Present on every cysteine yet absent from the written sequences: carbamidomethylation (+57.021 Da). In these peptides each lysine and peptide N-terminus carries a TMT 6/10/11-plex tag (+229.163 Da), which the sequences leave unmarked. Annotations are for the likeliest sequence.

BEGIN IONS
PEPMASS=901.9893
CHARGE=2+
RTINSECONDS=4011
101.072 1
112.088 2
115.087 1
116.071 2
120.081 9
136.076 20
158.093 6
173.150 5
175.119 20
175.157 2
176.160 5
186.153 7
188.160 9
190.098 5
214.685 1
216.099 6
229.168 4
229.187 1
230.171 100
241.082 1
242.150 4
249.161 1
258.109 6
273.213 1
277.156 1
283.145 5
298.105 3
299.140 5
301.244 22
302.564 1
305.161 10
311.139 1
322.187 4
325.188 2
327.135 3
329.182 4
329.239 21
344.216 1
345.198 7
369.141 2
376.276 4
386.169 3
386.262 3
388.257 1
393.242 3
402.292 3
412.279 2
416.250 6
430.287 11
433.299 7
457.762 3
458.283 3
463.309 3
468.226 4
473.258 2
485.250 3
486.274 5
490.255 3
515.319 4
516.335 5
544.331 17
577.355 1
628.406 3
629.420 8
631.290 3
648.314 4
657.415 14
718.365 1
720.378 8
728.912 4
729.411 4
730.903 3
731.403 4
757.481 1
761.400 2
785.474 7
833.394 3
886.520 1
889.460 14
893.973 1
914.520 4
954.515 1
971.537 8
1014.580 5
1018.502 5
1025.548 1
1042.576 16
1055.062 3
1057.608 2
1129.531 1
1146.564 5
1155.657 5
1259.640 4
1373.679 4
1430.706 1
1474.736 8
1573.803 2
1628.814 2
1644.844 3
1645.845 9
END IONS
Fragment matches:
m/z 101.072: imm. Q
m/z 112.088: imm. R-NH3
m/z 120.081: imm. F
m/z 136.076: imm. Y
m/z 158.093: y1-NH3
m/z 175.119: y1
m/z 216.099: internal-TN
m/z 230.171: whole tag
m/z 242.150: internal-LQ
m/z 249.161: internal-IY-CO
m/z 258.109: internal-QE
m/z 277.156: internal-IY
m/z 283.145: internal-YF-CO
m/z 299.140: internal-YY-CO
m/z 301.244: a1
m/z 305.161: y2-NH3
m/z 311.139: internal-YF
m/z 322.187: y2
m/z 327.135: internal-YY
m/z 329.182: internal-TNL
m/z 329.239: b1
m/z 386.169: internal-QEGA
m/z 402.292: a2
m/z 412.279: b2-H2O
m/z 430.287: b2
m/z 468.226: y3-NH3
m/z 485.250: y3
m/z 516.335: a3
m/z 544.331: b3
m/z 629.420: a4
m/z 631.290: y4-NH3
m/z 648.314: y4
m/z 657.415: b4
m/z 757.481: a5
m/z 761.400: y5
m/z 785.474: b5
m/z 886.520: a6
m/z 889.460: y7
m/z 914.520: b6
m/z 954.515: b7-NH3
m/z 971.537: b7
m/z 1014.580: a8
m/z 1018.502: y8
m/z 1025.548: b8-NH3
m/z 1042.576: b8
m/z 1129.531: y9-NH3
m/z 1146.564: y9
m/z 1155.657: b9
m/z 1259.640: y10
m/z 1373.679: y11
m/z 1474.736: y12
Rank 1: VTNLQEGAIYYFR [secure]
Formula: C81[13C]4H128N19[15N]O23
Mass error: +4.1 ppm
Explained intensity: 72%
From protein: Titin (Ttn, A2ASS6)
Organism: Mus musculus
Neutral mass: 1801.964 Da
Residues the ladder does not order: none

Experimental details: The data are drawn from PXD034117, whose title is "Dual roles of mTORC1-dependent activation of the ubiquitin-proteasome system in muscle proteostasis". organism=Mus musculus. The digestion used trypsin. Mass spectrometer used: Q Exactive HF.